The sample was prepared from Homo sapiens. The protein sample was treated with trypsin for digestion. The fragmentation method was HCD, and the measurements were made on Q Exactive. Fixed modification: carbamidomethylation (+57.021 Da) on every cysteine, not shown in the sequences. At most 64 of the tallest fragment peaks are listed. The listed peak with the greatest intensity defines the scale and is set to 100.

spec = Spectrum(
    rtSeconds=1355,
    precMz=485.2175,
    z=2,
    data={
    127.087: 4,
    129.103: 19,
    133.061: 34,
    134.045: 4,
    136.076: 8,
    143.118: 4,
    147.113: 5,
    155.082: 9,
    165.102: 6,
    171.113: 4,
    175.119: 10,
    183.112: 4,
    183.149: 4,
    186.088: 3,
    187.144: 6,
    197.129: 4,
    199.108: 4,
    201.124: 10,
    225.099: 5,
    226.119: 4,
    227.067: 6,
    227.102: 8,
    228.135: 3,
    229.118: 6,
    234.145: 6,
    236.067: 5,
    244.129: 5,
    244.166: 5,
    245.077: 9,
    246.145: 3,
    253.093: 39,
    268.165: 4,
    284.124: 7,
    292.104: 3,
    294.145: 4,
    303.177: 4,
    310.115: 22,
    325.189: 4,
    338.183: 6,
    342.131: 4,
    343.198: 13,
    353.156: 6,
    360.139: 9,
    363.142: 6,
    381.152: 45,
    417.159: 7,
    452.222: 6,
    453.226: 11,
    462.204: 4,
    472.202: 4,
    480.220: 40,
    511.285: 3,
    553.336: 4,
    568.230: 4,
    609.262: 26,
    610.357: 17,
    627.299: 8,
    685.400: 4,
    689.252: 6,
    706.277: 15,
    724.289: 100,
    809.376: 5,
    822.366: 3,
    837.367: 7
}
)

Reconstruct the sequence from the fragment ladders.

A precursor at m/z 485.2175 with charge 2+ means a neutral mass of 968.420 Da.

Stepping through the b ions from the N-terminus, beginning from a proton (1.007):
b2 253.093: +252.086 = a gap that may be D + H (this step gives no order)
b3 310.115: +57.022 = G
b4 381.152: +71.037 = A
b5 480.220: +99.068 = V
b6 609.262: +129.042 = E
b7 724.289: +115.027 = D
b8 837.367: +113.078 = L/I
From the last b ion to the whole peptide (MH+ - H2O): 114.05 = maybe N, or G + G

Putting the steps together: [252.086 Da]GAVEDL[114.05 Da]. This is not a full sequence. L stands for leucine or isoleucine, which have the same mass.

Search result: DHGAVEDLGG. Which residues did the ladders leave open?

The gap of 252.086 is DH, calculated 252.086.
The gap of 114.05 is GG, calculated 114.043.
Peptide mass: 968.420 Da (calculated).

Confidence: 99%
Assigned peaks: 133.06 y2 | 143.12 internal AV-CO | 171.11 internal AV | 201.12 internal VE-CO | 225.10 a2 | 227.07 internal ED-H2O | 228.14 y3-H2O | 229.12 internal VE | 245.08 internal ED | 246.15 y3 | 253.09 b2 | 292.10 b3-H2O | 310.12 b3 | 353.16 a4 | 363.14 b4-H2O | 381.15 b4 | 452.22 a5 | 472.20 y5-H2O | 480.22 b5 | 609.26 b6 | 706.28 b7-H2O | 724.29 b7 | 809.38 a8 | 837.37 b8